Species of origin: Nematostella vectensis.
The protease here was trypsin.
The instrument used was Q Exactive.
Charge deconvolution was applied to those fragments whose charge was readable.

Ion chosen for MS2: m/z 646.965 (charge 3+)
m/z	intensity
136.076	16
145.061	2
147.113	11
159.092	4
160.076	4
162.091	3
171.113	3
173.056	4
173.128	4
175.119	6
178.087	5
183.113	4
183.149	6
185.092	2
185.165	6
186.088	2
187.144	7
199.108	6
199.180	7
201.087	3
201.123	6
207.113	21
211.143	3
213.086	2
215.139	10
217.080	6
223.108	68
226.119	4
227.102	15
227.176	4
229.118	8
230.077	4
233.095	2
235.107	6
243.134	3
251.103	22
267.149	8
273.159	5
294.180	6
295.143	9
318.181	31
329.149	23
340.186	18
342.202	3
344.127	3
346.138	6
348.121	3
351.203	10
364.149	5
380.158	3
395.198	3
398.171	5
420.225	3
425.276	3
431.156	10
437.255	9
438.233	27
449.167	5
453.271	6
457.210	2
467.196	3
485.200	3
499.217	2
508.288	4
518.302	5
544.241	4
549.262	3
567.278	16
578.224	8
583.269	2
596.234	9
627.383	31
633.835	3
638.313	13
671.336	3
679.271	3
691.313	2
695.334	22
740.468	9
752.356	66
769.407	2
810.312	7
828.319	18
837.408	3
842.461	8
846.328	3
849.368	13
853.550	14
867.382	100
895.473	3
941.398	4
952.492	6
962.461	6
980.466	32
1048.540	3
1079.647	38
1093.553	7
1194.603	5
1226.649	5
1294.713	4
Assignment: SYFSEMTLLDGGAESGFK 99%
Chemical formula: C86H127N19O30S
Matched intensity: 62%
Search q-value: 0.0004
Residues the ladder does not order: S1-Y2, E5-M6
Peak identities: {"y_1+": 147.113, "y_2+": 294.180, "y_3+": 351.203, "y_4+": 438.233, "y_5+": 567.278, "y_6+": 638.313, "y_7+": 695.334, "y_8+": 752.356, "y_9+": 867.382, "y_10+": 980.466, "y_11+": 1093.553, "y_12+": 1194.603, "b_2+": 251.103, "b_3+": 398.171, "b_4+": 485.200, "b_7+": 846.328, "y_4-H2O+": 420.225, "y_5-H2O+": 549.262, "y_9-H2O+": 849.368, "y_10-H2O+": 962.461, "b_2-H2O+": 233.095, "b_3-H2O+": 380.158, "b_4-H2O+": 467.196, "b_5-H2O+": 596.234, "b_7-H2O+": 828.319, "b_8-H2O+": 941.398, "a_2+": 223.108, "a_4+": 457.210, "internal SG": 145.061, "internal DG": 173.056, "internal GGA": 186.088, "internal TL-CO": 187.144, "internal LL-CO": 199.180, "internal AE": 201.087, "internal LD-CO": 201.123, "internal FS-CO": 207.113, "internal TL": 215.139, "internal SE": 217.080, "internal LL": 227.176, "internal LD": 229.118, "internal DGG": 230.077, "internal FS": 235.107, "internal LLD": 342.202, "internal FSE-H2O": 346.138, "internal SEM": 348.121, "internal FSE": 364.149, "internal SEMT": 449.167, "imm. Y": 136.076}